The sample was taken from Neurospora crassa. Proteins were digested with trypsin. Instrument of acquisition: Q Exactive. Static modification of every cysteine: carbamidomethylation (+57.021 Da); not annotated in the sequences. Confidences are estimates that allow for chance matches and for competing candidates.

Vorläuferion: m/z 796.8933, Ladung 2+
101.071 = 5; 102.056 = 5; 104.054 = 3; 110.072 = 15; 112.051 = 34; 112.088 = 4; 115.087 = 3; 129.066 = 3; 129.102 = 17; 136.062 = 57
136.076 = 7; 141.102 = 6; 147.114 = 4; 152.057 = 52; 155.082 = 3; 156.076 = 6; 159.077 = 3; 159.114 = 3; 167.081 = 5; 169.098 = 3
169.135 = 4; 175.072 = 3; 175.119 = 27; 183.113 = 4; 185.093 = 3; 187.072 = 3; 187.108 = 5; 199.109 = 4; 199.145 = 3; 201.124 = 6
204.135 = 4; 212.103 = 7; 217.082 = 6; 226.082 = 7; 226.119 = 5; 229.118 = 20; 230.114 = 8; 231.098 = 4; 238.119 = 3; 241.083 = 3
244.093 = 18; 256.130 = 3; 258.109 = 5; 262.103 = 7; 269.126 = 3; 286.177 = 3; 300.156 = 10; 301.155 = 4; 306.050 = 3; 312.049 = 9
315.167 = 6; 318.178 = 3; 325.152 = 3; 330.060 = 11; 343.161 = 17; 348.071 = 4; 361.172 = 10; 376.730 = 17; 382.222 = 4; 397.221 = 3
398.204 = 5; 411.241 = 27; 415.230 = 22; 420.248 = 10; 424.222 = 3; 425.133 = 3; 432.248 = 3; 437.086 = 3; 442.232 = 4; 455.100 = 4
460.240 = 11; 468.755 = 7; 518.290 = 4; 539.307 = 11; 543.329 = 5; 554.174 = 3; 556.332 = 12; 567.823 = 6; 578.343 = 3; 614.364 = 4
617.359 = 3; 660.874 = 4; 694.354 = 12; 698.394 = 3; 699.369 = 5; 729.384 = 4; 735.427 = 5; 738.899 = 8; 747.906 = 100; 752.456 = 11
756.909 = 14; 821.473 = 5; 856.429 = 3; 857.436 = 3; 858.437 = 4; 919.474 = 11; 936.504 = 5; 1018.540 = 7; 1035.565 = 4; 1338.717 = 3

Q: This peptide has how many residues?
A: Its length is 14 residues.

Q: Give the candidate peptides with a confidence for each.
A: SSSVVVDS[+79.9663]PVPQRR (firm, 99%)

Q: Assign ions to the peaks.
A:
101.071 immonium Q
112.088 immonium R-NH3
175.072 b2
175.119 y1
244.093 b3-H2O
262.103 b3
286.177 internal-SVV
343.161 b4-H2O
361.172 b4
382.222 internal-PQR
411.241 y7-H3PO4 2+
432.248 a5
442.232 b5-H2O
460.240 b5
468.755 y8-H3PO4 2+
518.290 y9-H3PO4 2+
539.307 y4-NH3
556.332 y4
567.823 y10-H3PO4 2+
578.343 internal-PVPQR
617.359 y11-H3PO4 2+
660.874 y12-H3PO4 2+
735.427 y6-NH3
747.906 p-H3PO4 2+
752.456 y6
821.473 y7-H3PO4
936.504 y8-H3PO4
1035.565 y9-H3PO4

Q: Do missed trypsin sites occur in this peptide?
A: 1, namely after R13.